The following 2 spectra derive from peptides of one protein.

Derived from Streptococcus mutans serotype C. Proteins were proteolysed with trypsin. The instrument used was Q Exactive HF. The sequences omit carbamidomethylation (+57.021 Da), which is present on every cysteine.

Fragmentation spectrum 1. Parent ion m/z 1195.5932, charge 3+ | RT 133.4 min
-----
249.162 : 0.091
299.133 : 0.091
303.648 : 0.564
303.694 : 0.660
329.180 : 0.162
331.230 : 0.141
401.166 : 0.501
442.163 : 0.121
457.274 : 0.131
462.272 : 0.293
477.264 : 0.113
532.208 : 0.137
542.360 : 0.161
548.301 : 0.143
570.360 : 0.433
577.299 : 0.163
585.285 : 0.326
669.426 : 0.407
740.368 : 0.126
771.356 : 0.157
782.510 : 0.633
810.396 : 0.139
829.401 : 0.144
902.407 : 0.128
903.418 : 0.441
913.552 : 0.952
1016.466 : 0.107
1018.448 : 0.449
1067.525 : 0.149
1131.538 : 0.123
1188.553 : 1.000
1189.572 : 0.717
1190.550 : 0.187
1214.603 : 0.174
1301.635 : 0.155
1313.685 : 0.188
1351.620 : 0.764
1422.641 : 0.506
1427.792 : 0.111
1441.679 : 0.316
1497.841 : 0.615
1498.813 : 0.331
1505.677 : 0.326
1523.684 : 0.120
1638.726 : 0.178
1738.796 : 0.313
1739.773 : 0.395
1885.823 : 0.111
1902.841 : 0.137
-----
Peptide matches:
  KTNLIVIMPSTDLAWYTNTAYGLDYYDMIAK, firm
Matched peaks:
  329.18 internal-TNL
  331.23 y3
  401.17 internal-PSTD
  457.27 b4
  462.27 y4
  542.36 a5
  570.36 b5
  577.30 y5
  585.29 internal-PSTDLA
  669.43 b6
  740.37 y6
  782.51 b7
  903.42 y7
  913.55 b8
  1018.45 y8
  1131.54 y9
  1188.55 y10
  1189.57 precursor-H2O(3+)
  1351.62 y11
  1422.64 y12
  1497.84 b14
  1505.68 y13-H2O
  1523.68 y13
  1738.80 y15

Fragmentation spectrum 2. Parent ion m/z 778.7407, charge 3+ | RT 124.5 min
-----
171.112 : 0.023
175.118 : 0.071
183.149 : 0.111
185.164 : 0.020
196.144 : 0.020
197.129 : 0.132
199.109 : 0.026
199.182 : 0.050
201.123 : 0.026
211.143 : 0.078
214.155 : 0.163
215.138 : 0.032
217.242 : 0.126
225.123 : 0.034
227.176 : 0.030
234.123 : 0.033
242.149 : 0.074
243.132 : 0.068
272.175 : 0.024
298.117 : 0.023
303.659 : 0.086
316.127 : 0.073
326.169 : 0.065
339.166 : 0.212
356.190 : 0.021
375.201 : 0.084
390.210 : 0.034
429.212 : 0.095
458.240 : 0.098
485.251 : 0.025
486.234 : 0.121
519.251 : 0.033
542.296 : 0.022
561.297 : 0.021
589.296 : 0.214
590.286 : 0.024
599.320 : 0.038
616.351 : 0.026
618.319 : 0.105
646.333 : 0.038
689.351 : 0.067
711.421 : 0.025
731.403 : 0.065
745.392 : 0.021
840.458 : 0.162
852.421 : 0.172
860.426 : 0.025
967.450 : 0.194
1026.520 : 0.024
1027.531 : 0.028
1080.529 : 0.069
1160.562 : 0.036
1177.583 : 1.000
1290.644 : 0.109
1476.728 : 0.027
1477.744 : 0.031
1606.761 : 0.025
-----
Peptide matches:
  QLNFLLEWLPIDYQKEER, firm
Matched peaks:
  175.12 y1
  183.15 internal-LP-CO
  199.18 internal-LL-CO
  211.14 internal-LP
  214.16 a2
  215.14 internal-LE-CO
  225.12 b2-NH3
  227.18 internal-LL
  242.15 b2
  243.13 internal-LE
  298.12 internal-EW-H2O
  316.13 internal-EW
  326.17 internal-PID
  339.17 b3-NH3
  356.19 b3
  375.20 internal-LNF
  429.21 internal-LEW
  485.25 b4-H2O
  486.23 b4-NH3
  542.30 internal-LLEW
  561.30 y4
  589.30 y9(2+)
  599.32 b5-NH3
  616.35 b5
  689.35 y5
  711.42 b6-H2O
  840.46 b7-H2O
  852.42 y6
  967.45 y7
  1027.53 b8-NH3
  1080.53 y8
  1160.56 y9-NH3
  1177.58 y9
  1476.73 y11
  1477.74 y11 isotope

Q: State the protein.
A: Esterase family protein (IGS65_001445, A0AAX1K348).

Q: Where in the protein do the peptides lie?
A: KTNLIVIMPSTDLAWYTNTAYGLDYYDMIAK (67-97), QLNFLLEWLPIDYQKEER (244-261).

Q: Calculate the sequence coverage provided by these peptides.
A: Sequence coverage: 49/263 residues, 19%.